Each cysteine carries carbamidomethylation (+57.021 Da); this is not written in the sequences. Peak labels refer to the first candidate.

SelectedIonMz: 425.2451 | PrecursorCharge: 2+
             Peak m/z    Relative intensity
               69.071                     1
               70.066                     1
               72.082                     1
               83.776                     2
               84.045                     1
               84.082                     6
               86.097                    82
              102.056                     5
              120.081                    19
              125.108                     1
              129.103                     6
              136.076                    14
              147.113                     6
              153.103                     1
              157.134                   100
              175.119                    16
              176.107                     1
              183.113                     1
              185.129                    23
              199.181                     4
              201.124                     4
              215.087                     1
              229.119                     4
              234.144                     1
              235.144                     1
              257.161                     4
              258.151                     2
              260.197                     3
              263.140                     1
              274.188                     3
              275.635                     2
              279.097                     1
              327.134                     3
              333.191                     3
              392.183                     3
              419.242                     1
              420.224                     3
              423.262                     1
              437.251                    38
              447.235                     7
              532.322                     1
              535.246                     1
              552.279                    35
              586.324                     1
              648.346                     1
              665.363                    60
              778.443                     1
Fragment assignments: 175.12 is y1 +R; 274.19 is y2 +V; 437.25 is y3 +Y; 552.28 is y4 +D; 665.36 is y5 +I; 778.44 is y6 +I; 185.13 is b2 +AI; 257.16 is y2-NH3; 419.24 is y3-H2O; 420.22 is y3-NH3; 157.13 is a2; 201.12 is internal-ID-CO; 229.12 is internal-ID; 235.14 is internal-YV-CO; 263.14 is internal-YV; 279.10 is internal-DY; 392.18 is internal-IDY; 72.08 is imm V; 86.10 is imm L/I; 136.08 is imm Y
Top hit: AIIDYVR - almost certain
Formula: C39H64N10O11
Backbone bonds with an ion: 6 of 6
Source protein: BPL/LPL catalytic domain-containing protein (SMACR_00725, A0A8S9A2F1)
Protein positions: 85-91
Species: Sordaria macrospora
Observed mass: 848.476 Da
Residues the ladder does not order: none

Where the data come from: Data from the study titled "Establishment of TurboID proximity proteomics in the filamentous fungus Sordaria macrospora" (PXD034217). The sample analysed here came from Sordaria macrospora. Sample conditions: material: mycelium; medium: Sordaria Westergaard's medium with 50 nM biotin and 40 mg/L arginine; time: 4 days growth; treatment: biotin boost 10 µM, 30 min; extract: biotin affinity purification (Strep-Tactin). Proteolysis was carried out with trypsin. Mass spectrometer used: Q Exactive HF. The peak lists were processed by MaxQuant, which moves fragments of known charge to their 1+ m/z.